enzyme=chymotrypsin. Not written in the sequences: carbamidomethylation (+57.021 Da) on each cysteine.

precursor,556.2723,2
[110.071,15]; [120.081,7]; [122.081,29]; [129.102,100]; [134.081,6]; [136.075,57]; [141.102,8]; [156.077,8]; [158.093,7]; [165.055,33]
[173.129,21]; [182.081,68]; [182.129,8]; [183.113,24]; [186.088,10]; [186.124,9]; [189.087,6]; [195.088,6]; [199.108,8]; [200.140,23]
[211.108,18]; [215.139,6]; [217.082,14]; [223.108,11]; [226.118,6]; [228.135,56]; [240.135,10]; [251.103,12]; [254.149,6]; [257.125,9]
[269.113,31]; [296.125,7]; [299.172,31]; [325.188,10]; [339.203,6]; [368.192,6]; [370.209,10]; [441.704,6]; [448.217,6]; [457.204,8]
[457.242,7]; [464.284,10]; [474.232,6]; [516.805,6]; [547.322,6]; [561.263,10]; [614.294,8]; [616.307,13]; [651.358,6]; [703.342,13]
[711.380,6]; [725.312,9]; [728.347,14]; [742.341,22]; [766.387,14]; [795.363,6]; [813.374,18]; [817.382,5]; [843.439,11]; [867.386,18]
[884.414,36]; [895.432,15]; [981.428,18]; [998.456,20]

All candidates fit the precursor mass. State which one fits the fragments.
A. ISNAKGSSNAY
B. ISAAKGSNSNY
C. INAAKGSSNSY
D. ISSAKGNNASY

C, peptide INAAKGSSNSY. b and y ions matched in the spectrum: 2 for A, 3 for B, 10 for C and 4 for D.

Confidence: 0.99
Fragment annotation: imm. Y 136.075, internal NA-CO 158.093, y_1 182.081, internal NA 186.088, internal KG 186.124, a_2 200.140, b_2-NH3 211.108, b_2 228.135, y_2-H2O 251.103, internal NAA 257.125, y_2 269.113, b_3 299.172, b_4 370.209, b_8-H2O 711.380, y_7-NH3 725.312, y_7 742.341, y_8-H2O 795.363, y_8 813.374, b_9 843.439, y_9-NH3 867.386, y_9 884.414, y_10-NH3 981.428, y_10 998.456